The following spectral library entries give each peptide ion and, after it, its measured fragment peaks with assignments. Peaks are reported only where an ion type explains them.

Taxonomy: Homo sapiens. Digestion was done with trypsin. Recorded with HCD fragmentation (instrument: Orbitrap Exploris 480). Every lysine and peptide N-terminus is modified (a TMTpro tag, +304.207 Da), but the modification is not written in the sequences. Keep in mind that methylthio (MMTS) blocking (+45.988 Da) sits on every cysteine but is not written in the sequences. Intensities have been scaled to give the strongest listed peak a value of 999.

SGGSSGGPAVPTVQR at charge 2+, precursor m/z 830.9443
175.119	999	y1
305.214	531	intact tag
392.248	245	b1
506.292	267	b3
600.347	738	y5
794.397	451	b7
962.488	466	b9
981.545	442	y10
Assignment confidence: almost certain

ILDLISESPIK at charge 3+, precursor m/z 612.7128
229.119	79	LD internal
305.215	190	intact tag
418.299	298	b1
451.320	584	y1
531.385	76	b2
564.404	233	y2
646.410	999	b3
661.457	215	y3
759.495	579	b4
Assignment confidence: almost certain

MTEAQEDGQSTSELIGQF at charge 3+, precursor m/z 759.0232
120.081	689	immonium F
166.087	233	y1
186.088	537	GQ internal
189.087	205	ST internal
217.082	323	SE internal
258.109	157	QE internal
276.135	239	y2-H2O
277.118	333	y2-NH3
305.215	223	intact tag
334.141	209	y3-NH3
431.213	135	TSEL internal
436.254	264	b1
519.292	141	b2-H2O
537.304	493	b2
638.349	225	a3
666.345	999	b3
737.381	672	b4
865.442	458	b5
994.482	206	b6
1109.509	248	b7
1166.540	140	b8
Assignment confidence: almost certain